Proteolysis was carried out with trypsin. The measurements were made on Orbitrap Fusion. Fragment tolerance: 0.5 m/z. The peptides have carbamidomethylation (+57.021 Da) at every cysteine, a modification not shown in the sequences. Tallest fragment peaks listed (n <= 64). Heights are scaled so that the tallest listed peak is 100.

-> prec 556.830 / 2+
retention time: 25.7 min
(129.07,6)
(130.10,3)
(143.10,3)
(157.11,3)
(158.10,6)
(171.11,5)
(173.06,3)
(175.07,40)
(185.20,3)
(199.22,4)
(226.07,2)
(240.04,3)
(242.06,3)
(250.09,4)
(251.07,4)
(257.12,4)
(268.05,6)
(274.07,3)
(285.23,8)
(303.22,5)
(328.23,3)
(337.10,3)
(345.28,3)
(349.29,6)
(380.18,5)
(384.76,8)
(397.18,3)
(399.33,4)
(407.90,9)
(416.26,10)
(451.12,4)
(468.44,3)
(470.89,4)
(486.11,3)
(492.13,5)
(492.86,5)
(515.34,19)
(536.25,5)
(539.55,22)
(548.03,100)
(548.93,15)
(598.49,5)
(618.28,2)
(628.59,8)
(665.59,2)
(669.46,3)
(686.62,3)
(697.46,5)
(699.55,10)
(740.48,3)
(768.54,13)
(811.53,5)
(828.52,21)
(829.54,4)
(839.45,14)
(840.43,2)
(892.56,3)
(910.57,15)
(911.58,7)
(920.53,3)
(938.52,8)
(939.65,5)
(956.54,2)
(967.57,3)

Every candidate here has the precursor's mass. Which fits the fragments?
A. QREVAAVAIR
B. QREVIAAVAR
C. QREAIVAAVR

C
b and y ion matches: 7 for A, 12 for B and 17 for C.

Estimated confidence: 99%
Fragment ions:
precursor-H2O++	548.03
y1+	175.07
y8+	828.52
y5+	515.34
a9+	910.57
b8+	839.45
b7+	768.54
y4+	416.26
y7+	699.55
b7++	384.76
b9+	938.52
b2+	285.23
y1-NH3+	158.10
y9++	492.86
b5+	598.49
b6+	697.46
b9+ isotope	939.65
y8+ isotope	829.54
y4-NH3+	399.33
y3+	345.28
b3-NH3+	397.18
y3-NH3+	328.23
a7+	740.48
a6+	669.46
y9-NH3+	967.57
b9-H2O+	920.53
y1-H2O+	157.11
b8+ isotope	840.43